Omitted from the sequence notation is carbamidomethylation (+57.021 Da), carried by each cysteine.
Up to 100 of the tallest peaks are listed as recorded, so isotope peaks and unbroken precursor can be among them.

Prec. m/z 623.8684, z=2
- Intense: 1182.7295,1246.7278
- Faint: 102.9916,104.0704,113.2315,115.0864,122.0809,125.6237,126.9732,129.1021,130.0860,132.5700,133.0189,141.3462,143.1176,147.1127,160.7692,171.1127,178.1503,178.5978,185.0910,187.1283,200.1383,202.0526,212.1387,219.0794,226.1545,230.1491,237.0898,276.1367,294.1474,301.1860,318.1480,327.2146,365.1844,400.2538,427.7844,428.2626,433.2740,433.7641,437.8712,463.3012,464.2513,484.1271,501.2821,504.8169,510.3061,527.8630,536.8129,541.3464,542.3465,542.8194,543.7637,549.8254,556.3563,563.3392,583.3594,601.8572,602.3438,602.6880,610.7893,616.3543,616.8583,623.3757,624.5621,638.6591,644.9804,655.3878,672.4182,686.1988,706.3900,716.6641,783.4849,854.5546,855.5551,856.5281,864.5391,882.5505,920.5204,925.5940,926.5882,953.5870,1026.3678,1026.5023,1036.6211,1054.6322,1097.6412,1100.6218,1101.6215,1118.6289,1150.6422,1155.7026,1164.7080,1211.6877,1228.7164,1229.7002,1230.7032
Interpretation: AVRTLNKVAM(ox)K
Chance of being right: 0.90
Molecular formula: C53H99N17O15S; Theoretical neutral mass: 1245.7227 Da; Precursor mass error: -0.4 ppm; Explained intensity: 64%
Assignments: y1-H2O = 129.1021 | y1-NH3 = 130.0860 | a2 = 143.1176 | y1 = 147.1127 | b2 = 171.1127 | y2-CH4SO = 230.1491 | y2-H2O = 276.1367 | y2 = 294.1474 | y3-CH4SO = 301.1860 | b3 = 327.2146 | y3 = 365.1844 | y4-CH4SO = 400.2538 | b4 = 428.2626 | y4 = 464.2513 | b5 = 541.3464 | b5 iso1 = 542.3465 | b6 = 655.3878 | y6 = 706.3900 | b7 = 783.4849 | a8 = 854.5546 | a8 iso1 = 855.5551 | y8-CH4SO = 856.5281 | b8-H2O = 864.5391 | b8 = 882.5505 | y8 = 920.5204 | a9 = 925.5940 | b9 = 953.5870 | b10-CH4SO = 1036.6211 | b10 = 1100.6218 | b10 iso1 = 1101.6215 | p = 1246.7278

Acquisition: Taxonomy: Homo sapiens. Detergent lysis, W6/32 anti-HLA class I immunoprecipitation, acid elution, reversed-phase prefractionation pooled into two fractions (odd/even), nano-UPLC-MS/MS on Orbitrap Fusion Lumos, unspecific cleavage, label-free. The peptides went into the measurement without being digested by a protease. Acquisition was done on Orbitrap Fusion Lumos.